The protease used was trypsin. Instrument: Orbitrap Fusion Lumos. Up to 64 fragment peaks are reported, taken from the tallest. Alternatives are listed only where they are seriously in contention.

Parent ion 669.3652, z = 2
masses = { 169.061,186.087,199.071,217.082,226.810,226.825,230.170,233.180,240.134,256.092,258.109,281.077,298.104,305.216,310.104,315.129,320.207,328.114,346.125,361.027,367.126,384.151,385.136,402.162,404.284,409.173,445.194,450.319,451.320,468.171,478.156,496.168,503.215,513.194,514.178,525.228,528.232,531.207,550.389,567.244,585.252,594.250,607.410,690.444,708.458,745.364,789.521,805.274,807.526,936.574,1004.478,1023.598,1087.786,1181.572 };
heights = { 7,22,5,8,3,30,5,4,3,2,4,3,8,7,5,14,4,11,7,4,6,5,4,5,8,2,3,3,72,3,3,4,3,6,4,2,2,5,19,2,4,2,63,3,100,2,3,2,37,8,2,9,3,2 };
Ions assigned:
- y4, 708.46
- y1, 451.32
- y3, 607.41
- y5, 807.53
- b2, 186.09
- y2, 550.39
- b3, 315.13
- internal ESE-H2O, 328.11
- y7, 1023.60
- y6, 936.57
- internal ES, 217.08
- b3-NH3, 298.10
- internal ESE, 346.13
- b2-NH3, 169.06
- cleaved tag, 305.22
- b5-H2O, 513.19
- b5, 531.21
- internal ES-H2O, 199.07
- b4-H2O, 384.15
- b4, 402.16
- b4-NH3, 385.14
- internal QE, 258.11
- b5-NH3, 514.18
- internal ESEV, 445.19
- y5-H2O, 789.52
- y4-H2O, 690.44
Proposed peptide: GQESEVTGVK(tmtpro)
Probability: 99%
Molecular formula: C50[13C]7H97N13[15N]2O21
Precursor error: -0.0 ppm
Matched intensity: 79%
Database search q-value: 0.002
Observed mass: 1336.716 Da